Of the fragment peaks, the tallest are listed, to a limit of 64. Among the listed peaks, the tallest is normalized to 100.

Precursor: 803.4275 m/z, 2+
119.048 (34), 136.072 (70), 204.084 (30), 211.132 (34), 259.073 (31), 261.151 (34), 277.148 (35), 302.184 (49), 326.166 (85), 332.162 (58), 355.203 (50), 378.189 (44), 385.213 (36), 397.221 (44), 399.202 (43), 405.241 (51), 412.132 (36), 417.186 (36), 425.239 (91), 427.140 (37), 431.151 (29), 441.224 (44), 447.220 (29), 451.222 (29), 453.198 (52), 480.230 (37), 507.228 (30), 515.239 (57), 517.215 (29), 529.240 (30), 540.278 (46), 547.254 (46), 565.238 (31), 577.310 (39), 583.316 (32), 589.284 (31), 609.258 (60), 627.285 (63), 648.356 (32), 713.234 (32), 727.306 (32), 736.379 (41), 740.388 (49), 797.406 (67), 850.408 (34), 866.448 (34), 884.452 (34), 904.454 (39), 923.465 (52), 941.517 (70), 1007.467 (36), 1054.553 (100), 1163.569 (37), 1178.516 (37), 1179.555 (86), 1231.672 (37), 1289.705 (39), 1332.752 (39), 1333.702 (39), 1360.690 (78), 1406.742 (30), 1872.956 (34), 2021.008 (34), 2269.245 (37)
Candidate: DPLVDSLGSGIVYSAL
Conf.: 99%
Not ruled out: none in contention
Modifications: none
Formula: C72H116N16O25
Mass error: +6.7 ppm
Intensity explained: 23%
Backbone bonds with an ion: 8 of 15
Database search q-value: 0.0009
Species: Homo sapiens
Assigned peaks: 1054.553 is b11 | 425.239 is b4 | 326.166 is b3 | 797.406 is b8 | 627.285 is b6 | 923.465 is b10-H2O | 740.388 is b7 | 540.278 is b5 | 1163.569 is y12-H2O | 884.452 is b9 | 866.448 is y9

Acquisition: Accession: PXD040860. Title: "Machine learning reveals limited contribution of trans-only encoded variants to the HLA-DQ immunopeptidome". The sample was obtained from Homo sapiens. Data were acquired on peptides that had not been treated with a protease. Measured on TripleTOF 5600.